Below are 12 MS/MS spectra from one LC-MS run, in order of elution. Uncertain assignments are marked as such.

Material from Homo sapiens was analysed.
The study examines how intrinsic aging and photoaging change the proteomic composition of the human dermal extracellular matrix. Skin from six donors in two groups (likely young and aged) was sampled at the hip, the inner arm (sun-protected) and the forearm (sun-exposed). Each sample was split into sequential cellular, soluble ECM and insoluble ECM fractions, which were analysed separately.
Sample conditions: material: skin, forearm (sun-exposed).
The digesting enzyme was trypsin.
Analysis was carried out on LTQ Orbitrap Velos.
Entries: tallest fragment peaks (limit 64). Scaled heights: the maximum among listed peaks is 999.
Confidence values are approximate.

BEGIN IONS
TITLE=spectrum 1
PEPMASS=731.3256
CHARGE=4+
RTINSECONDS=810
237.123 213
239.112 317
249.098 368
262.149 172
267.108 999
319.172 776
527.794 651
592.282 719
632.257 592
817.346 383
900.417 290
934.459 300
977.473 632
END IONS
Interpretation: HETTYGQTGEATGHGHSGHGQSTQ[Deamidated]RGSR (very weak, 25%); HETTYGQTGEATGHGHSGHGQ[Deamidated]STQRGSR (very weak, 25%)
Precursor neutral mass: 2921.273 Da
Peak assignments for the first candidate: 262.149 y(2) +SR; 319.172 y(3) +G; 977.473 y(9); 267.108 b(2) +HE; 817.346 b(7); 249.098 b(2)-H2O; 239.112 a(2)

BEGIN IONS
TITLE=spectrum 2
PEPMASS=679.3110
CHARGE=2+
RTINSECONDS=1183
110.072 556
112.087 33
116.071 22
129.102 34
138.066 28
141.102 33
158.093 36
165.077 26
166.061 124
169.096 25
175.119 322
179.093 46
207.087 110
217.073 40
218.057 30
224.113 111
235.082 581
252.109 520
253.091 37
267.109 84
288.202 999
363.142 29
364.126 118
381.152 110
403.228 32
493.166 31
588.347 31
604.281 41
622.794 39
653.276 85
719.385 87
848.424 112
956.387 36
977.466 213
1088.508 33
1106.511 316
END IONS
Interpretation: NHEEEMK[Carbamidomethyl]DLR (moderate, 75%)
Precursor neutral mass: 1356.607 Da
Peak assignments: 175.119 y(1) +R; 288.202 y(2) +L; 403.228 y(3) +D; 588.347 y(4) +K[Carbamidomethyl]; 719.385 y(5) +M; 848.424 y(6) +E; 977.466 y(7) +E; 1106.511 y(8) +E; 252.109 b(2) +NH; 381.152 b(3) +E; 158.093 y(1)-NH3; 1088.508 y(8)-H2O; 235.082 b(2)-NH3; 363.142 b(3)-H2O; 364.126 b(3)-NH3; 493.166 b(4)-NH3; 224.113 a(2); 267.109 internal HE; 110.072 immonium H; 112.087 immonium R-NH3

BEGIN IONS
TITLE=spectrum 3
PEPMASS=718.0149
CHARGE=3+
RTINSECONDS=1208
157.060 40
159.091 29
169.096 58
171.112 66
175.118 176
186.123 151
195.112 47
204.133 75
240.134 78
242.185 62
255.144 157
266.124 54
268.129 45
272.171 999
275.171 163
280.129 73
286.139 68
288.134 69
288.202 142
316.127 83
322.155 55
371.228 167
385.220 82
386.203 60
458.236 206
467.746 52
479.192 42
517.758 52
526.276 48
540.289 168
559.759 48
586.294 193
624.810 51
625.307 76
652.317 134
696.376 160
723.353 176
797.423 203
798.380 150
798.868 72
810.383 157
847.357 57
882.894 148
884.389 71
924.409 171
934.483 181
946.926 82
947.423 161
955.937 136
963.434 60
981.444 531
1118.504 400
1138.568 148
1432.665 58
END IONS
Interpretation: IKEWYEK[Carbamidomethyl]HGNSHQGEPR (strong, 90%)
Intensity explained: 65%; Backbone bonds with an ion: 13 of 16; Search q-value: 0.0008; Organism: Homo sapiens; Precursor neutral mass: 2151.023 Da
Peak assignments: 175.118 y(1) +R; 272.171 y(2) +P; 458.236 y(4) +GE; 586.294 y(5) +Q; 723.353 y(6) +H; 810.383 y(7) +S; 981.444 y(9) +GN; 1118.504 y(10) +H; 559.759 y(10)++; 652.317 y(11)++ +K[Carbamidomethyl]; 1432.665 y(12) +E; 798.380 y(13)++ +Y; 955.937 y(15)++ +EW; 242.185 b(2) +IK; 371.228 b(3) +E; 255.144 y(2)-NH3; 963.434 y(9)-H2O; 882.894 y(14)-NH3++; 946.926 y(15)-H2O++; 947.423 y(15)-NH3++; 540.289 b(4)-NH3; 266.124 internal HQ; 288.134 internal EW-CO; 316.127 internal EW; 479.192 internal EWY; 159.091 immonium W

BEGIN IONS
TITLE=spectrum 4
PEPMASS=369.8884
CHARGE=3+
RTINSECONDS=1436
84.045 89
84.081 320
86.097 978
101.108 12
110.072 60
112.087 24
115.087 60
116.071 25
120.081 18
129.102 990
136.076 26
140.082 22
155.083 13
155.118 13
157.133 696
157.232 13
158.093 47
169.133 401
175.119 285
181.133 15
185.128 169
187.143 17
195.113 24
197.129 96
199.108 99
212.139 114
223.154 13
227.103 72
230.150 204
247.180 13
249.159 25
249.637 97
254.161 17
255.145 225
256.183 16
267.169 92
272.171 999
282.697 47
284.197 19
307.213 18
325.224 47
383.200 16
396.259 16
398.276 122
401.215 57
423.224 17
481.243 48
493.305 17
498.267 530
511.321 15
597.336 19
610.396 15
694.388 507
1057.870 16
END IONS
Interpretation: ALTKPVPEPR (very strong, 99%)
Intensity explained: 79%; Backbone bonds with an ion: 7 of 9; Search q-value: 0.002; Organism: Homo sapiens; Precursor neutral mass: 1106.643 Da
Peak assignments: 175.119 y(1) +R; 272.171 y(2) +P; 401.215 y(3) +E; 498.267 y(4) +P; 249.637 y(4)++; 597.336 y(5) +V; 694.388 y(6) +P; 185.128 b(2) +AL; 511.321 b(5) +TKP; 610.396 b(6) +V; 158.093 y(1)-NH3; 254.161 y(2)-H2O; 255.145 y(2)-NH3; 383.200 y(3)-H2O; 481.243 y(4)-NH3; 396.259 b(4)-H2O; 157.133 a(2); 169.133 internal PV-CO; 197.129 internal PV; 199.108 internal PE-CO; 212.139 internal TK-H2O; 227.103 internal PE; 230.150 internal TK; 325.224 internal KPV; 423.224 internal PVPE; 84.045 immonium E-H2O; 84.081 immonium K-NH3; 86.097 immonium L/I; 101.108 immonium K; 112.087 immonium R-NH3

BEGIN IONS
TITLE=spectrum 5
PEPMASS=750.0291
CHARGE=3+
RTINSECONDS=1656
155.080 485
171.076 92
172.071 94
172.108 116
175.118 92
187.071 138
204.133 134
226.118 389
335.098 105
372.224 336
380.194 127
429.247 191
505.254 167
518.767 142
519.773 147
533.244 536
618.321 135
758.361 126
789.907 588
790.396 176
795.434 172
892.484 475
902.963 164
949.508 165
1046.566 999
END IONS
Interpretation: GENGSPGAP[Oxidation]GAPGHPGPP[Oxidation]GPVGPAGK (very weak, 15%); GENGSPGAPGAP[Oxidation]GHPGPP[Oxidation]GPVGPAGK (very weak, 15%)
Same sequence; the site is what is uncertain.
Precursor neutral mass: 2247.065 Da
Peak assignments for the first candidate: 204.133 y(2) +GK; 372.224 y(4) +PA; 429.247 y(5) +G; 795.434 y(9); 892.484 y(10) +P; 949.508 y(11) +G; 1046.566 y(12) +P; 789.907 y(18)++; 187.071 b(2) +GE; 155.080 internal PG; 171.076 internal P[Oxidation]G; 172.071 internal NG; 226.118 internal PGA; 533.244 internal P[Oxidation]GAPGH

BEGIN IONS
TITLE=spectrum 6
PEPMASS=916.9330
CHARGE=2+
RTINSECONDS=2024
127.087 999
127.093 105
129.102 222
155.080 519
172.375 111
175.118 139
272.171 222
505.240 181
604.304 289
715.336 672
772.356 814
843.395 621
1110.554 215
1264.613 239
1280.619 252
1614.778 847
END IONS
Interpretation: GPP[Oxidation]GPM[Oxidation]GPPGLAGPP[Oxidation]GESGR (very weak, 25%); GPP[Oxidation]GP[Oxidation]MGPPGLAGPP[Oxidation]GESGR (very weak, 5%)
Same sequence; the site is what is uncertain.
Precursor neutral mass: 1831.851 Da
Peak assignments for the first candidate: 175.118 y(1) +R; 505.240 y(5); 715.336 y(7) +PP[Oxidation]; 772.356 y(8) +G; 843.395 y(9) +A; 1110.554 y(12) +PGL; 604.304 y(13)++ +P; 1264.613 y(14) +G; 155.080 b(2) +GP; 1614.778 y(18)-CH4SO; 127.087 a(2)

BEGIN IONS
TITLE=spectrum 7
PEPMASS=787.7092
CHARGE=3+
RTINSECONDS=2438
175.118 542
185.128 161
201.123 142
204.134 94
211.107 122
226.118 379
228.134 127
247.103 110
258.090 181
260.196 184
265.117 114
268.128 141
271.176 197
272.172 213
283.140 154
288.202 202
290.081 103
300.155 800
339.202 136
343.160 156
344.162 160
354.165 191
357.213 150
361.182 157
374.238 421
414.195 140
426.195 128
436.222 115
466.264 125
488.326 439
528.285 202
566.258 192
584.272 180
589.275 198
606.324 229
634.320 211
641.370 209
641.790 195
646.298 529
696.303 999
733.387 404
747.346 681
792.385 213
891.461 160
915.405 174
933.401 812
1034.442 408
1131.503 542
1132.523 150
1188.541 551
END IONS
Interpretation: TGPP[Oxidation]GPP[Oxidation]GVVGPQGPTGETGPMGER (moderate, 65%)
Precursor neutral mass: 2360.106 Da
Peak assignments: 175.118 y(1) +R; 361.182 y(3) +GE; 589.275 y(5) +PM; 646.298 y(6) +G; 747.346 y(7) +T; 933.401 y(9) +GE; 1034.442 y(10) +T; 1131.503 y(11) +P; 566.258 y(11)++; 1188.541 y(12) +G; 426.195 b(5); 792.385 b(9); 891.461 b(10) +V; 344.162 y(3)-NH3; 915.405 y(9)-H2O; 228.134 a(3); 211.107 internal PP[Oxidation]; 226.118 internal PQ; 268.128 internal GPP[Oxidation]; 283.140 internal GPQ; 466.264 internal PP[Oxidation]GVV

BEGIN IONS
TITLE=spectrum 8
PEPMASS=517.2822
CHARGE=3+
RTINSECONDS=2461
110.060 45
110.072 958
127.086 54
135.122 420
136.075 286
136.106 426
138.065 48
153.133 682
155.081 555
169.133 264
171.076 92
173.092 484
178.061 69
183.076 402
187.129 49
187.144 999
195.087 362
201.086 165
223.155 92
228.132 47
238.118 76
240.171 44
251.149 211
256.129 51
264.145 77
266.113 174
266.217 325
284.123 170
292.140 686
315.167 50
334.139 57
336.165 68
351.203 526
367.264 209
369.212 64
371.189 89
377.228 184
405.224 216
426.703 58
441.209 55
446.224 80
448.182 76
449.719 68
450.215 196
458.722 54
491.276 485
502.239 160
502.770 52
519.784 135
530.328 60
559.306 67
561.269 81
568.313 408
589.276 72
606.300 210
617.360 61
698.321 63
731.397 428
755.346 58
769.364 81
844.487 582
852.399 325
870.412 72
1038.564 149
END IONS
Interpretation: EATIPGHLNSYTIK[Label:13C(6)] (very strong, 99%)
Intensity explained: 68%; Backbone bonds with an ion: 11 of 13; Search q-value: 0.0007; Organism: Homo sapiens; Precursor neutral mass: 1548.825 Da
Peak assignments: 153.133 y(1) +K[Label:13C(6)]; 266.217 y(2) +I; 367.264 y(3) +T; 530.328 y(4) +Y; 617.360 y(5) +S; 731.397 y(6) +N; 844.487 y(7) +L; 491.276 y(8)++ +H; 1038.564 y(9) +G; 519.784 y(9)++; 568.313 y(10)++ +P; 201.086 b(2) +EA; 135.122 y(1)-H2O; 136.106 y(1)-NH3; 559.306 y(10)-H2O++; 183.076 b(2)-H2O; 284.123 b(3)-H2O; 173.092 a(2); 127.086 internal PG-CO; 155.081 internal PG; 195.087 internal GH; 223.155 internal HL-CO; 228.132 internal LN; 251.149 internal HL; 292.140 internal PGH; 315.167 internal LNS; 369.212 internal TIPG; 405.224 internal IPGH; 606.300 internal PGHLNS; 110.072 immonium H; 136.075 immonium Y

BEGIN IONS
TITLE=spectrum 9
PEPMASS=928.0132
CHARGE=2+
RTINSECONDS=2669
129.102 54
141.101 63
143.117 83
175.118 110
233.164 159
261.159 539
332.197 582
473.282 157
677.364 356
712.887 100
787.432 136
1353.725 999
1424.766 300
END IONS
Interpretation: LFAVAPNQNLK[Carbamidomethyl]EQGLR (very weak, 35%)
Precursor neutral mass: 1854.012 Da
Peak assignments: 175.118 y(1) +R; 473.282 y(4) +QGL; 1353.725 y(11); 677.364 y(11)++; 1424.766 y(12) +A; 712.887 y(12)++; 261.159 b(2) +LF; 332.197 b(3) +A; 233.164 a(2)

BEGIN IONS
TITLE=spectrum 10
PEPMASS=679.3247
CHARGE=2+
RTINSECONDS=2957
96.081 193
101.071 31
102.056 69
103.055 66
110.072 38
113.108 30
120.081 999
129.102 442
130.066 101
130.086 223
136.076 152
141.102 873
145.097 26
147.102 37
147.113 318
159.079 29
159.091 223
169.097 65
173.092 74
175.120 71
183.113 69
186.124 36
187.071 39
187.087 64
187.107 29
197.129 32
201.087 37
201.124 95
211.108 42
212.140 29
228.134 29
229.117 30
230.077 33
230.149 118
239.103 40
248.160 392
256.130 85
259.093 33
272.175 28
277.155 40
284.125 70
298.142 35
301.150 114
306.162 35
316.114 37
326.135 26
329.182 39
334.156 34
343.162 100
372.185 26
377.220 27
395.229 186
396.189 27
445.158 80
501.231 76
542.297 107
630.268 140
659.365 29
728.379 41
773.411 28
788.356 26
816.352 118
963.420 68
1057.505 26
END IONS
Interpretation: K[Carbamidomethyl]DAEEWFFTK (moderate, 65%); [Carbamidomethyl]-KDAEEWFFTK (very weak, 10%)
Same sequence; the site is what is uncertain.
Precursor neutral mass: 1356.635 Da
Peak assignments for the first candidate: 147.113 y(1) +K; 248.160 y(2) +T; 395.229 y(3) +F; 542.297 y(4) +F; 728.379 y(5) +W; 1057.505 y(8) +AEE; 301.150 b(2) +K[Carbamidomethyl]D; 372.185 b(3) +A; 501.231 b(4) +E; 630.268 b(5) +E; 816.352 b(6) +W; 963.420 b(7) +F; 129.102 y(1)-H2O; 130.086 y(1)-NH3; 230.149 y(2)-H2O; 377.220 y(3)-H2O; 284.125 b(2)-NH3; 788.356 a(6); 173.092 internal AE-CO; 187.071 internal DA; 201.087 internal AE; 259.093 internal EE; 306.162 internal WF-CO; 316.114 internal DAE; 334.156 internal WF; 396.189 internal FFT; 445.158 internal DAEE; 102.056 immonium E; 120.081 immonium F; 159.091 immonium W

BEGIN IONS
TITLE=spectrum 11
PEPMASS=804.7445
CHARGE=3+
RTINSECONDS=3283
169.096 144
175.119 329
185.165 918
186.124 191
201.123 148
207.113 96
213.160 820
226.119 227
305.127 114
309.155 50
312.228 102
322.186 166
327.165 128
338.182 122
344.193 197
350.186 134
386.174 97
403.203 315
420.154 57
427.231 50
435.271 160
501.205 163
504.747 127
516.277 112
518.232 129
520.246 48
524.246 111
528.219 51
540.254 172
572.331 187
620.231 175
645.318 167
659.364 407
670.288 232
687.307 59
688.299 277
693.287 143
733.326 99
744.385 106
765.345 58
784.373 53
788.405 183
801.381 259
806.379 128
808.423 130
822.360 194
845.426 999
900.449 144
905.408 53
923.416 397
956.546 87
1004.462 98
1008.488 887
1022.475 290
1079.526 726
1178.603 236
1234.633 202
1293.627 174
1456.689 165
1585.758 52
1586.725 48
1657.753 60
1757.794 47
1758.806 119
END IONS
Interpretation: VLVTGK[Carbamidomethyl]TAEYDVAYGESHLFR (moderate, 70%)
Precursor neutral mass: 2411.212 Da
Peak assignments: 175.119 y(1) +R; 322.186 y(2) +F; 435.271 y(3) +L; 572.331 y(4) +H; 659.364 y(5) +S; 788.405 y(6) +E; 845.426 y(7) +G; 1008.488 y(8) +Y; 504.747 y(8)++; 1079.526 y(9) +A; 1178.603 y(10) +V; 1293.627 y(11) +D; 1456.689 y(12) +Y; 1757.794 y(15) +TAE; 213.160 b(2) +VL; 312.228 b(3) +V; 956.546 b(9); 1234.633 b(11) +YD; 784.373 y(13)-H2O++; 185.165 a(2); 201.123 internal VT; 338.182 internal SHL; 344.193 internal TGK[Carbamidomethyl]

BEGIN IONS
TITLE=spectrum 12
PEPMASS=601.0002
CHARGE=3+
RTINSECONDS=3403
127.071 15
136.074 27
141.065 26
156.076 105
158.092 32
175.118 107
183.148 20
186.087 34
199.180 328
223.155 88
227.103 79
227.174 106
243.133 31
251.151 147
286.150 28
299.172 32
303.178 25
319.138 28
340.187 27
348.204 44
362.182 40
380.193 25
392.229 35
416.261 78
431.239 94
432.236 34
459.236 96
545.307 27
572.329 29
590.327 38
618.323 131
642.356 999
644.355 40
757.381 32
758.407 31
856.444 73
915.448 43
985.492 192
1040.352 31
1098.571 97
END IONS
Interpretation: unassigned
Precursor neutral mass: 1799.979 Da